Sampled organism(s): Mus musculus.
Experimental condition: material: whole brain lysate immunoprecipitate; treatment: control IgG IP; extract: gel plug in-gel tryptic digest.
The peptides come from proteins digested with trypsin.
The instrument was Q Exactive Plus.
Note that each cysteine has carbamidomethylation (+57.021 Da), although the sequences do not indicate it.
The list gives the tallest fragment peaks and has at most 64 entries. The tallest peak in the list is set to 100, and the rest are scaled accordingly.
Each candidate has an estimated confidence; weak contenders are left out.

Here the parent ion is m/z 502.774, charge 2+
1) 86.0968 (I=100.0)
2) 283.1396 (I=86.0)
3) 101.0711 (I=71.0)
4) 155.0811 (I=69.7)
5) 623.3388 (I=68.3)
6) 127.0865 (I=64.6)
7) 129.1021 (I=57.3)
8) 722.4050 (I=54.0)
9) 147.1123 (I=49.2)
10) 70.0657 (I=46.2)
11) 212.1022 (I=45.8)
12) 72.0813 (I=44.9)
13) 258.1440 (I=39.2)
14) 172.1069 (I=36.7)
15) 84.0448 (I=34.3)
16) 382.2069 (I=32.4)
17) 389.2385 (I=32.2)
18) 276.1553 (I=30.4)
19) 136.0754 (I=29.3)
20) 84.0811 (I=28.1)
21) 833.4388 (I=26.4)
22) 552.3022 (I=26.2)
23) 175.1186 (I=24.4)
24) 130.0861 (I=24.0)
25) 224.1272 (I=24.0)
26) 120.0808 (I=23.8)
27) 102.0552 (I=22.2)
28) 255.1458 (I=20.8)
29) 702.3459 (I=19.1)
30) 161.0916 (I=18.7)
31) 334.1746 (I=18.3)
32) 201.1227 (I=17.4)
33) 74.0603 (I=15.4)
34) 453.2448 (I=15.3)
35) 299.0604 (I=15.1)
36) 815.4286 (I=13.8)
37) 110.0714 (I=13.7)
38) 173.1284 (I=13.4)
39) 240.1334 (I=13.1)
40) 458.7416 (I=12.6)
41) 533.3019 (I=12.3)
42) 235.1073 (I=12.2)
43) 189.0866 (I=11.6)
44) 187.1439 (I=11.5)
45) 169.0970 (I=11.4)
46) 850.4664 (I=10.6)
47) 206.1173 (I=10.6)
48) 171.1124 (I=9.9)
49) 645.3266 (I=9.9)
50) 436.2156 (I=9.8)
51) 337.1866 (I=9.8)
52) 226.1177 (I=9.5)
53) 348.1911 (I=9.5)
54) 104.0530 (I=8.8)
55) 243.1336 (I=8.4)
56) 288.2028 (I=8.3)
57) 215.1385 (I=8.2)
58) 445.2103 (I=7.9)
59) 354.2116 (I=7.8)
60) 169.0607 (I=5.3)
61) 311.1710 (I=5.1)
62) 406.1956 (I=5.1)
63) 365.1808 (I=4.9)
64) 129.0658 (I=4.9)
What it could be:
1. (+26.02)-AGQVAYLEK, high
Mods: an acetaldehyde adduct on the N-terminus | Theoretical neutral mass: 1003.5338 Da | Share of listed intensity explained: 73% | Backbone bonds with an ion: 7 of 8 | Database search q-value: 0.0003
Peak assignments:
147.1123	y1 +K
276.1553	y2 +E
389.2385	y3 +L
552.3022	y4 +Y
623.3388	y5 +A
722.4050	y6 +V
850.4664	y7 +Q
155.0811	b2 +(+26.02)-AG
283.1396	b3 +Q
382.2069	b4 +V
453.2448	b5 +A
129.1021	y1-18
130.0861	y1-17
258.1440	y2-18
833.4388	y7-17
365.1808	b4-17
436.2156	b5-17
70.0657	a1
127.0865	a2
255.1458	a3
354.2116	a4
171.1124	internal VA
215.1385	internal LE-28
235.1073	internal AY
243.1336	internal LE
334.1746	internal VAY
348.1911	internal AYL
406.1956	internal YLE
72.0813	Imm-V
84.0448	Imm-E-18
84.0811	Imm-K-17
86.0968	Imm-L/I
101.0711	Imm-Q
102.0552	Imm-E
136.0754	Imm-Y